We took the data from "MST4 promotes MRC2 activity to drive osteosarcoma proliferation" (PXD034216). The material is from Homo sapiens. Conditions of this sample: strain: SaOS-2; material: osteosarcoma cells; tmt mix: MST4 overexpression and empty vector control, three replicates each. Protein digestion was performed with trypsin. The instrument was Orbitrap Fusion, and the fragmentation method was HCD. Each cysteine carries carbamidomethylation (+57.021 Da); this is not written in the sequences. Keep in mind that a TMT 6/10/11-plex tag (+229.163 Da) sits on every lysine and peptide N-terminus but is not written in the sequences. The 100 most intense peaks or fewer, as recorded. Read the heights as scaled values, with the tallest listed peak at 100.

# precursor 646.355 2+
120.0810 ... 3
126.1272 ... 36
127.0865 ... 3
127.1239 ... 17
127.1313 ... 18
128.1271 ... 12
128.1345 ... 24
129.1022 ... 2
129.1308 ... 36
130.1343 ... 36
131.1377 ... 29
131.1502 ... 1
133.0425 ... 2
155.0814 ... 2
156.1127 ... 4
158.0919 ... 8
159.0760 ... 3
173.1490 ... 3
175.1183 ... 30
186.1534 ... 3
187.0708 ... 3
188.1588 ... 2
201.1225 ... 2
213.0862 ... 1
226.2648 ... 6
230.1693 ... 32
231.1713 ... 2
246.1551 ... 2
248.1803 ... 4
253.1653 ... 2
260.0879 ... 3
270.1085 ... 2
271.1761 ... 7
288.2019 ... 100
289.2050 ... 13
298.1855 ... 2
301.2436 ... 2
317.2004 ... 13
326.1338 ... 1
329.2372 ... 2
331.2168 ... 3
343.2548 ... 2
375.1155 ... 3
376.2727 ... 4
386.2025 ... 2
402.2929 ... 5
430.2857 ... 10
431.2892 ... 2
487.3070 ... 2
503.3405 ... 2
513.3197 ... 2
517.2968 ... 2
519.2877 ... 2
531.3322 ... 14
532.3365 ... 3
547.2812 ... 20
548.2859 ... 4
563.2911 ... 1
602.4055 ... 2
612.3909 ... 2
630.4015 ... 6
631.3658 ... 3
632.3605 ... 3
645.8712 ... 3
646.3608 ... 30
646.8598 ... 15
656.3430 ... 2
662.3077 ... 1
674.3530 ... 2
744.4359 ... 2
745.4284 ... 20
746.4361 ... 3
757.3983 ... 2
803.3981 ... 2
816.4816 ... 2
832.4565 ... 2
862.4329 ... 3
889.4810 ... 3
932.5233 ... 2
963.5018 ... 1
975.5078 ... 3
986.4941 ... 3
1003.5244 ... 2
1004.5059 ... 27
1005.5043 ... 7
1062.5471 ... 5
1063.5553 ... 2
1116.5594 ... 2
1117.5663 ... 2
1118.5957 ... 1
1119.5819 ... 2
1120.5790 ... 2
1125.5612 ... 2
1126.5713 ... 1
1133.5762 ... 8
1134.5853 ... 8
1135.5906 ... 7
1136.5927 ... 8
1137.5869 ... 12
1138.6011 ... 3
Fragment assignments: reporter ion = 126.1272, reporter ion = 127.1239, reporter ion = 127.1313, reporter ion = 128.1271, reporter ion = 128.1345, reporter ion = 129.1308, reporter ion = 130.1343, reporter ion = 131.1377, reporter ion = 131.1502, y1-NH3 = 158.0919, y1 = 175.1183, TV internal = 201.1225, whole tag = 230.1693, whole tag isotope = 231.1713, DSG internal = 260.0879, y2-NH3 = 271.1761, y2 = 288.2019, y2 isotope = 289.2050, b1 = 317.2004, DSGD internal = 375.1155, y3-NH3 = 386.2025, a2 = 402.2929, b2 = 430.2857, b2 isotope = 431.2892, a3 = 503.3405, b3-H2O = 513.3197, b3 = 531.3322, b3 isotope = 532.3365, y5 = 547.2812, y5 isotope = 548.2859, a4 = 602.4055, b4-H2O = 612.3909, b4 = 630.4015, y6 = 662.3077, b5 = 745.4284, b5 isotope = 746.4361, b6 = 832.4565, b7 = 889.4810, y9 = 975.5078, b8-H2O = 986.4941, b8 = 1004.5059, b8 isotope = 1005.5043
Peptide: SLTVDSGDIR (almost certain)
Chemical formula: C51[13C]4H95N14[15N]O20 | Backbone bonds with an ion: 9 of 9 | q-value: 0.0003 | From protein: Ankyrin repeat and BTB/POZ domain-containing protein 2 (ABTB2, Q8N961) | Position in protein: 439-448 | Protein's organism: Homo sapiens | Residues the ladder does not order: none